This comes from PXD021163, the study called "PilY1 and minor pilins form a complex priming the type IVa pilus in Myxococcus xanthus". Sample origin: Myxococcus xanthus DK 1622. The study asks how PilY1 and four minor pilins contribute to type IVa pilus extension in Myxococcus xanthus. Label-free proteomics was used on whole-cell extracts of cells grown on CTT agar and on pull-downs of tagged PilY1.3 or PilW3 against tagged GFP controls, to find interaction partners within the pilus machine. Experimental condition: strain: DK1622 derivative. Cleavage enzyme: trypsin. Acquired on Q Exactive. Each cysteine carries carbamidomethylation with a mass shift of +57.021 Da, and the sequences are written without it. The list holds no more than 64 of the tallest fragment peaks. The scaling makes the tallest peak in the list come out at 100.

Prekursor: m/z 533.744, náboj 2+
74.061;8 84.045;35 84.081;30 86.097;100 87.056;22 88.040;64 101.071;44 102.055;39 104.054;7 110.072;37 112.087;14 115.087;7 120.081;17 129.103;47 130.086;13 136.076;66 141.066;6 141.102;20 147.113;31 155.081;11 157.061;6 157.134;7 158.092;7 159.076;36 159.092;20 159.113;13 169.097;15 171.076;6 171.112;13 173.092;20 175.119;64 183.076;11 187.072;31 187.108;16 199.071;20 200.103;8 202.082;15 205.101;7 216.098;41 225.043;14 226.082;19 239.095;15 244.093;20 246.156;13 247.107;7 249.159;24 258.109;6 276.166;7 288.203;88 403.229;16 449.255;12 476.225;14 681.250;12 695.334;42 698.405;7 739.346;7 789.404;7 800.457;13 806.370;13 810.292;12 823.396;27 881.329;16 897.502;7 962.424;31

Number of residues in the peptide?
Residues: 8.

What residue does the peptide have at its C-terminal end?
Arginine [R].

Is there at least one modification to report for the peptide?
No, none.

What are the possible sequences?
- NEQYEDLR - high

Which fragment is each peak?
E-18 immonium (84.045), L/I immonium (86.097), a1 (87.056), D immonium (88.040), Q immonium (101.071), E immonium (102.055), R-17 immonium (112.087), Y immonium (136.076), y1-17 (158.092), y1 (175.119), a2 (216.098), b2-18 (226.082), b2 (244.093), y2 (288.203), y3 (403.229), y5 (695.334), y6-17 (806.370), y6 (823.396)

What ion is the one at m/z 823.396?
m/z: 823.396 | Ion: y6 | Description: the last 6 residues (QYEDLR), charge 1+

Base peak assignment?
The annotation at m/z 86.097 is L/I immonium, which stands for the immonium ion of leucine or isoleucine.